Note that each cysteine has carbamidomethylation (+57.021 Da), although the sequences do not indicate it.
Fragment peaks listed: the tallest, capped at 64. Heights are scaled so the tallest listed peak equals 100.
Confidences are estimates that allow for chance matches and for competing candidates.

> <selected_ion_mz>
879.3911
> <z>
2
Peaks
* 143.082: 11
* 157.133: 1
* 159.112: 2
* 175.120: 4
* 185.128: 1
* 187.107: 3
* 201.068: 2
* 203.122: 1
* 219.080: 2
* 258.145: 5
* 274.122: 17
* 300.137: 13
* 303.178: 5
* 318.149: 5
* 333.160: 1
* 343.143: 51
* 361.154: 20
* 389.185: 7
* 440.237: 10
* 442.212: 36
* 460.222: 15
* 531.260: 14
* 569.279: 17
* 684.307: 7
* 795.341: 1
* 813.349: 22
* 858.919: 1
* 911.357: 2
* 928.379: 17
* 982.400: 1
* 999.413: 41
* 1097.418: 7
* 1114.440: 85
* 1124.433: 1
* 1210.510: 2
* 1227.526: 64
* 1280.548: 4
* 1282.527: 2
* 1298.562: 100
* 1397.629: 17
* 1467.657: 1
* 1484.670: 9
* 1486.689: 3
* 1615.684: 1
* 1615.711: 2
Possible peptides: {"[+43.0058]-VMSVAIDADEDEHQR": "90%"}
Modifications: carbamylation on the N-terminus; Formula: C70H112N22O29S; Calculated mass: 1756.7686 Da; Backbone bonds with an ion: 14 of 14; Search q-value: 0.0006; Order not shown by the fragments: none
Fragment assignments: 143.08 [b1]; 157.13 [AI-28 internal]; 159.11 [SV-28 internal]; 175.12 [y1]; 185.13 [AI internal]; 187.11 [SV internal]; 201.07 [MS-18 internal]; 219.08 [MS internal]; 258.15 [SVA internal]; 274.12 [b2]; 300.14 [MSV-18 internal]; 303.18 [y2]; 318.15 [MSV internal]; 333.16 [a3]; 343.14 [b3-18]; 361.15 [b3]; 389.19 [MSVA internal]; 440.24 [y3]; 442.21 [b4-18]; 460.22 [b4]; 531.26 [b5]; 569.28 [y4]; 684.31 [y5]; 795.34 [y6-18]; 813.35 [y6]; 911.36 [y7-17]; 928.38 [y7]; 999.41 [y8]; 1097.42 [y9-17]; 1114.44 [y9]; 1210.51 [y10-17]; 1227.53 [y10]; 1280.55 [y11-18]; 1298.56 [y11]; 1397.63 [y12]; 1484.67 [y13]; 1615.71 [y14]

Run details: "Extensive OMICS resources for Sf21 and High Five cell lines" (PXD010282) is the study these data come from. The study's record names Spodoptera frugiperda and Trichoplusia ni. The sample: strain: High Five; material: cells; extract: tryptic peptides, high pH reversed-phase prefractionated; method: MaxQuant Andromeda peak list, HCD FTMS. enzyme=trypsin. The software merged each recognised isotope cluster into one peak at charge 1.